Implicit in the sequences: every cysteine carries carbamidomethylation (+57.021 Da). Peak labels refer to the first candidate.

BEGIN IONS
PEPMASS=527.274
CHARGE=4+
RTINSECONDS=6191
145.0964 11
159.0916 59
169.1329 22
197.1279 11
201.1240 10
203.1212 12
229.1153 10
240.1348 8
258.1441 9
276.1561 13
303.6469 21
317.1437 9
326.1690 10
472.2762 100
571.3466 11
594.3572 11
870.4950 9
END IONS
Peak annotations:
276.1561 → y2
472.2762 → y4
571.3466 → y5
870.4950 → y7
317.1437 → b3
258.1441 → y2-H2O
169.1329 → int(VP-CO)
197.1279 → int(VP)
326.1690 → int(PVE)
159.0916 → imm W
Top hit: TTNLALEYSDQLWVPVEK
How sure: fairly high, 90%
Calculated mass: 2105.0681 Da
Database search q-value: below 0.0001
Protein match: 2,3-bisphosphoglycerate-dependent phosphoglycerate mutase (gpmA, P59161)
Position in protein: 64-81
Protein's organism: Streptococcus mutans
Precursor neutral mass: 2105.067 Da
Order not fixed by the main ion series: T1-N3, L4-Q11, L12-W13, P15-V16, E17-K18

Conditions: In terms of species, the sample is from Streptococcus mutans serotype C. Sample conditions: material: cytoplasmic membrane; medium: Terleckyj defined medium; genotype: srtA deletion. For digestion, trypsin was used. The instrument used was Q Exactive HF.